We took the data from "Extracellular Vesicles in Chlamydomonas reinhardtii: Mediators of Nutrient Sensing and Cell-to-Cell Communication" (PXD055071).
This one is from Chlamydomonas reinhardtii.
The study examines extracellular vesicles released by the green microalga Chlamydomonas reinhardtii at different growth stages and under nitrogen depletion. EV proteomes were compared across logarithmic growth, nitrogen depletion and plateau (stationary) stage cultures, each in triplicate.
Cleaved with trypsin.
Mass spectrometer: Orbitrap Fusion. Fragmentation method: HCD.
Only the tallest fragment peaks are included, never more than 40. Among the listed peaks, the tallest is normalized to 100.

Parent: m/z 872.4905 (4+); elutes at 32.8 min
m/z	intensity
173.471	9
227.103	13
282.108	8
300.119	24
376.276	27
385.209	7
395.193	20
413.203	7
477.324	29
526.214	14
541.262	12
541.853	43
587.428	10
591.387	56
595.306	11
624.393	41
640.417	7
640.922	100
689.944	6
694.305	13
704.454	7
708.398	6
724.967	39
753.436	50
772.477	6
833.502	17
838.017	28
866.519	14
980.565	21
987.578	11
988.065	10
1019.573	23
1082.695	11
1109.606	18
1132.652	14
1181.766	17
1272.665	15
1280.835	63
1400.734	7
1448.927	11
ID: (+229.16)-K(+229.16)PVALDVVPAPEPSDIQYENLEFTK(+229.16) - 0.99
Formula: C152[13C]12H259N32[15N]3O47 | Calculated mass: 3485.9266 Da | Bonds covered: 16 of 24 | Measured neutral mass: 3485.933 Da | Order not fixed by the main ion series: P2-D6, P9-A10, P11-E12, P13-D15
Fragment annotation:
b8++ 640.92
b8 1280.84
b7++ 591.39
y4 753.44
b6++ 541.85
y3 624.39
b10++ 724.97
y2 477.32
b12++ 838.02
y1 376.28
int PSD 300.12
y6 980.57
int PAPE 395.19
y7 1109.61
b7 1181.77
y8 1272.67
int PEPSD 526.21
y5 866.52
int PE 227.10
int PSDIQ 541.26
b15++ 987.58
b10 1448.93
b6 1082.70
b1 587.43
int PSD-H2O 282.11
y9 1400.73
int PSDI 413.20